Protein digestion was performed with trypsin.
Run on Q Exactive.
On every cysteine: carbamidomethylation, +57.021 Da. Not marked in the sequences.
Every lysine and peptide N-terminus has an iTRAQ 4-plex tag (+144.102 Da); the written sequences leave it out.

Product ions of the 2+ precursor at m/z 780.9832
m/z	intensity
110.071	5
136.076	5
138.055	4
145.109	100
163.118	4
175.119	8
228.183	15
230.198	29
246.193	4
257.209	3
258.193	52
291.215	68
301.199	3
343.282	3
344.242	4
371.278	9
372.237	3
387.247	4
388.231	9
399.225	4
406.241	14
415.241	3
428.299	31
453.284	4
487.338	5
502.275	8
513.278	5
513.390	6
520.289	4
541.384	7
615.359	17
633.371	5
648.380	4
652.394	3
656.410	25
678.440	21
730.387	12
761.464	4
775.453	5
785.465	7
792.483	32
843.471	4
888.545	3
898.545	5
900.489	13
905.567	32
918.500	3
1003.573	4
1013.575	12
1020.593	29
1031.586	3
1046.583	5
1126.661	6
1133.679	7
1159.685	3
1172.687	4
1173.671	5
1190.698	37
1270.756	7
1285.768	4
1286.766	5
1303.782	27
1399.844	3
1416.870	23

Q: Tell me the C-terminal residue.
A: Residue: lysine (K).

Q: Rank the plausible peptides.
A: IIGIDINKDK
Confidence: very high
Could also be: nothing close

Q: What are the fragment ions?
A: 291.215 (y1), 406.241 (y2), 678.440 (y3), 792.483 (y4), 905.567 (y5), 453.284 (y5++), 1020.593 (y6), 1133.679 (y7), 1190.698 (y8), 1303.782 (y9), 652.394 (y9++), 258.193 (b1), 371.278 (b2), 428.299 (b3), 541.384 (b4), 656.410 (b5), 1270.756 (b9), 388.231 (y2-H2O), 775.453 (y4-NH3), 888.545 (y5-NH3), 1003.573 (y6-NH3), 1172.687 (y8-H2O), 1173.671 (y8-NH3), 1285.768 (y9-H2O), 1286.766 (y9-NH3), 230.198 (a1), 343.282 (a2), 513.390 (a4), 387.247 (internal NK), 399.225 (internal IGID), 502.275 (internal NKD), 615.359 (internal DINK), 145.109 (whole tag)

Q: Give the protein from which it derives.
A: All-trans-retinol dehydrogenase [NAD(+)] ADH7 (Adh7, Q64437), residues 219 to 228 (shared; other genes: 1).

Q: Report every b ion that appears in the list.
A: b1, b2, b3, b4, b5 and b9.